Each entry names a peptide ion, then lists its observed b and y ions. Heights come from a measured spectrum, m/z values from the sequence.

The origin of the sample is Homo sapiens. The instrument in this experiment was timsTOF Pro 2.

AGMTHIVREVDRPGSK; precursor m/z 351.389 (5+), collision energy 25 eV
234.145 65 y2
291.166 98 y3
388.219 61 y4
571.817 100 y10^2+
628.359 97 y11^2+
659.347 61 y6
696.889 89 y12^2+

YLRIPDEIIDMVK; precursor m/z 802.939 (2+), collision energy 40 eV
246.181 100 y2
377.222 94 y3
433.256 89 b3
492.249 53 y4
546.340 78 b4
605.333 54 y5
718.417 68 y6
758.420 42 b6
847.459 80 y7
887.462 36 b7
1000.546 36 b8
1059.539 39 y9
1113.630 29 b9
1228.657 38 b10
1328.724 29 y11
1458.766 27 b12

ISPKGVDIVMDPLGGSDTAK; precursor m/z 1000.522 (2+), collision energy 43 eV
434.225 64 y4
582.361 100 b6
697.388 43 b7
810.472 35 b8
845.436 77 y9
909.540 37 b9
960.463 17 y10
1091.504 35 y11
1155.608 42 b11
1190.572 5 y12
1303.656 49 y13
1574.773 26 y16

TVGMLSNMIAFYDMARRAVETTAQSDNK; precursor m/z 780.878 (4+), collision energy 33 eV
258.145 75 b3
261.156 65 y2
376.183 94 y3
389.185 65 b4
502.269 73 b5
591.273 45 y5
703.344 85 b7
834.385 54 b8
839.420 93 y15^2+
978.466 97 y17^2+
1052.000 64 y18^2+
1087.518 99 y19^2+
1144.060 82 y20^2+
1163.554 41 y11
1209.581 41 y21^2+
1310.118 100 y23^2+
1366.660 57 y24^2+

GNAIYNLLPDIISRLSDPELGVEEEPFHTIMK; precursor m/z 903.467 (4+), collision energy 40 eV
243.109 69 b3
278.153 63 y2
315.176 39 y5^2+
356.193 80 b4
437.236 68 y7^2+
492.285 27 y4
519.256 33 b5
566.279 79 y9^2+
629.344 44 y5
633.299 44 b6
746.383 25 b7
776.412 27 y6
859.467 30 b8
873.465 39 y7
878.435 76 y15^2+
935.948 100 y16^2+
956.520 34 b9
1002.508 30 y8
1041.547 54 b19^2+
1071.547 55 b10
1126.600 80 b21^2+
1131.550 45 y9
1176.134 92 b22^2+
1184.631 41 b11
1260.593 25 y10
1328.170 41 y23^2+
1359.661 33 y11
1376.697 47 y24^2+
1416.683 21 y12
1418.224 40 b26^2+
1433.239 34 y25^2+

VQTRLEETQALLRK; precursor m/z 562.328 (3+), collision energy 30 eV
299.687 26 b5^2+
300.713 25 y5^2+
303.214 18 y2
415.266 48 y7^2+
416.298 37 y3
428.730 35 b7^2+
479.254 20 b8^2+
479.788 18 y8^2+
485.283 12 b4
529.382 89 y4
543.283 23 b9^2+
544.309 24 y9^2+
578.801 31 b10^2+
598.367 9 b5
600.419 100 y5
678.902 27 y11^2+
727.410 51 b6
728.478 55 y6
729.425 77 y12^2+
769.936 19 b13^2+
793.455 77 y13^2+
829.525 24 y7
856.452 44 b7
957.500 24 b8
958.568 14 y8
1085.559 15 b9
1087.611 11 y9
1156.596 38 b10
1269.680 10 b11

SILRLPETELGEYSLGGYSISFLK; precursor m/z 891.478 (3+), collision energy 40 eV
407.265 34 y3
455.771 76 b8^2+
470.309 48 b4
494.297 94 y4
520.293 49 b9^2+
542.805 70 y10^2+
576.835 47 b10^2+
583.393 62 b5
586.322 49 y11^2+
605.346 71 b11^2+
607.381 47 y5
667.853 46 y12^2+
669.867 45 b12^2+
680.445 50 b6
694.413 28 y6
732.374 23 y13^2+
751.398 44 b13^2+
760.885 61 y14^2+
794.914 48 b14^2+
809.488 39 b7
851.457 84 b15^2+
857.477 50 y7
879.967 54 b16^2+
881.949 51 y16^2+
910.536 35 b8
914.498 54 y8
971.520 100 y9
990.010 48 b18^2+
1039.578 25 b9
1045.520 50 y19^2+
1084.604 75 y10
1102.062 5 y20^2+
1133.584 17 b21^2+
1152.662 20 b10
1171.636 43 y11
1209.684 27 b11
1263.660 35 b23^2+
1334.699 32 y12
1338.726 32 b12
1520.763 33 y14
1588.822 11 b14

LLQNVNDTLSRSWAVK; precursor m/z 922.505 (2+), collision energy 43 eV
317.218 82 y3
469.277 28 b4
503.298 69 y4
590.330 100 y5
746.431 44 y6
797.415 83 b7
833.463 89 y7
1047.595 41 y9
1162.621 28 y10
1276.664 42 y11
1489.776 53 y13

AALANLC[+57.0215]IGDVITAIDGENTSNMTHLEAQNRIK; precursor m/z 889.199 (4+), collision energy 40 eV
256.166 45 b3
327.203 45 b4
429.743 69 y7^2+
441.246 23 b5
554.330 50 b6
670.859 35 y11^2+
714.360 54 b7
771.396 55 y13^2+
821.920 23 y14^2+
827.444 10 b8
858.479 27 y7
878.942 100 y15^2+
943.463 30 y16^2+
971.974 67 y17^2+
1029.487 21 y18^2+
1086.029 59 y19^2+
1098.561 29 b11
1121.548 50 y20^2+
1172.072 25 y21^2+
1211.645 28 b12
1364.172 40 y25^2+